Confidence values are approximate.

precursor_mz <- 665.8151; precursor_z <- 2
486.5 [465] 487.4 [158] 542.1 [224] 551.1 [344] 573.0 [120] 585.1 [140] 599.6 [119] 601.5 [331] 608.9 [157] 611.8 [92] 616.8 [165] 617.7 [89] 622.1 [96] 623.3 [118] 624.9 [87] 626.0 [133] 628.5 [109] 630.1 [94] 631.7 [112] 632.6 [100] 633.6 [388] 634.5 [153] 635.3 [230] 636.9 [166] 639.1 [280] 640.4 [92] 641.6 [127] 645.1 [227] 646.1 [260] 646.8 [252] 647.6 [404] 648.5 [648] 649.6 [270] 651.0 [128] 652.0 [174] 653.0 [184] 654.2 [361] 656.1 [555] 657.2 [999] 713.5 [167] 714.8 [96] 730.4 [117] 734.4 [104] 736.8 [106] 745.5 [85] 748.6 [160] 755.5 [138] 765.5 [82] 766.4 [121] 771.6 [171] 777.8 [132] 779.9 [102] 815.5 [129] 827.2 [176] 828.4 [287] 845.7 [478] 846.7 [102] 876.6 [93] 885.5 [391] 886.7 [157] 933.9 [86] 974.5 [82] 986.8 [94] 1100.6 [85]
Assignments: 486.5 y4, 601.5 y5, 771.6 y7, 885.5 y9, 986.8 y10, 1100.6 y11, 551.1 y11++, 730.4 b8, 845.7 b9, 713.5 b8-NH3, 828.4 y8 or b9-NH3, 657.2 precursor-H2O++, 487.4 y4 isotope, 846.7 b9 isotope, 886.7 y9 isotope
Shortlist: {"TENTGGGIDPNQK": "confident"}
Precursor mass error: -0.3 ppm; Bonds covered: 6 of 12; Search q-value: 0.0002

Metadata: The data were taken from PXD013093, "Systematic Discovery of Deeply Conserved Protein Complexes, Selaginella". Sample organism: Selaginella moellendorffii. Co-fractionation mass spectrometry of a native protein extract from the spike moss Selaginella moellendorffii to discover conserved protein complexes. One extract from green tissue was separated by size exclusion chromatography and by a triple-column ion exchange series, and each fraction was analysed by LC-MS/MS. Sample details: run type: fraction series; material: green tissue; extract: native protein extract, size exclusion chromatography; fraction: SEC fraction 04. Protein cleavage by trypsin. Instrument of acquisition: Orbitrap Fusion Lumos. Expect fragment mass errors of up to 0.5 m/z.